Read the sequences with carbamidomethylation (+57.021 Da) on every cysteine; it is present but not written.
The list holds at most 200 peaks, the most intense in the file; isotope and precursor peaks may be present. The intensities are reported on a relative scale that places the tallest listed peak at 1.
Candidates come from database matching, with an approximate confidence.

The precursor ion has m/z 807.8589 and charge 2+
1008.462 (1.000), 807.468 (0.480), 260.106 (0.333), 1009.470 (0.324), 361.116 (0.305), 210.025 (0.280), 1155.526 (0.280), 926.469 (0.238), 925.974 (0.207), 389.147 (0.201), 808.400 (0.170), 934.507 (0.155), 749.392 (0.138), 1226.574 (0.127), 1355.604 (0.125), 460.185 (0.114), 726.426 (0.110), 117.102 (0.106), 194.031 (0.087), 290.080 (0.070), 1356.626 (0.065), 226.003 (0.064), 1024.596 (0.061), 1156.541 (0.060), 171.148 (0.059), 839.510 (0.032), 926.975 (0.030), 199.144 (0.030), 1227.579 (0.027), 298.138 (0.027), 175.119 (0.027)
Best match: VCEAFPNTFEASDK (confidence 90%)
Mods: only the fixed ones | Error: +0.0 ppm | Intensity explained: 55% | Bond coverage: 4 of 13 | Taxon: Pseudomonas putida
Peak labels:
m/z 1008.462: y9
m/z 260.106: b2
m/z 1009.470: y9 iso1
m/z 361.116: CEA internal
m/z 1155.526: y10
m/z 389.147: b3
m/z 1226.574: y11
m/z 1355.604: y12
m/z 460.185: b4
m/z 290.080: CE internal
m/z 1227.579: y11 iso1

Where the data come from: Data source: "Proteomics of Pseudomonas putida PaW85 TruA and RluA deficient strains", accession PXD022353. The sample was prepared from Pseudomonas putida KT2440. Experimental condition: strain: PaW85 (KT2440 isogenic); material: whole cells; genotype: wild type; medium: M9 glucose + casamino acids; time: mid-log phase. Protease: trypsin. Instrument of acquisition: LTQ Orbitrap XL.